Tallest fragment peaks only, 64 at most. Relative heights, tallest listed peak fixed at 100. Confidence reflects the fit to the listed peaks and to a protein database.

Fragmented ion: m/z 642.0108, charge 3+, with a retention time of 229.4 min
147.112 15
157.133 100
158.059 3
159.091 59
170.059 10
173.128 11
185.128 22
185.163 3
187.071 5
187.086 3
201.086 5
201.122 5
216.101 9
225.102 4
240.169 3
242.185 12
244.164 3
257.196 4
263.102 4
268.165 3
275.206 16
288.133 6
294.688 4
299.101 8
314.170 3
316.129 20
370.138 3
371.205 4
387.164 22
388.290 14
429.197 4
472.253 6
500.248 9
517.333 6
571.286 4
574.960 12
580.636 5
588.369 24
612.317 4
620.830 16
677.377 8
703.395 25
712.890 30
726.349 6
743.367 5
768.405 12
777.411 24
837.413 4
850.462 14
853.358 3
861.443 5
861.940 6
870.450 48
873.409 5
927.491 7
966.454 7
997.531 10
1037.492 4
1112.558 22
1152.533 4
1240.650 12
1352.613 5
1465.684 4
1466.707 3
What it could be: {"AIWEAIKDFFDAEIKK": "99%"}
Monoisotopic mass: 1923.0142 Da | Mass error: -1.9 ppm | Cleavages seen: 14 of 15 | Protein: Bifunctional glutamate/proline--tRNA ligase (EPRS1, P07814) | Location: 1055-1070 | Measured neutral mass: 1923.011 Da | Order not shown by the fragments: A1-I2
Labelled peaks: 147.11 -> y1, 157.13 -> a2, 159.09 -> imm(W), 185.13 -> b2, 187.07 -> int DA, 201.09 -> int EA, 242.19 -> int IK, 257.20 -> y2-H2O, 263.10 -> int DF, 275.21 -> y2, 288.13 -> int WE-CO, 294.69 -> y5 2+, 314.17 -> int EAI, 316.13 -> int WE, 371.21 -> b3, 387.16 -> int WEA, 388.29 -> y3, 429.20 -> int DAEI, 472.25 -> a4, 500.25 -> b4, 517.33 -> y4, 571.29 -> b5, 580.64 -> y14 3+, 588.37 -> y5, 612.32 -> y10-NH3 2+, 620.83 -> y10 2+, 677.38 -> y11 2+, 703.40 -> y6, 712.89 -> y12 2+, 768.41 -> y13-H2O 2+, 777.41 -> y13 2+, 850.46 -> y7, 861.44 -> y14-H2O 2+, 861.94 -> y14-NH3 2+, 870.45 -> y14 2+, 927.49 -> b8, 997.53 -> y8, 1112.56 -> y9, 1240.65 -> y10

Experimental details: Sample species: Homo sapiens. Sample conditions: material: glioblastoma cell line cells. Tandem mass spectra were obtained by HCD.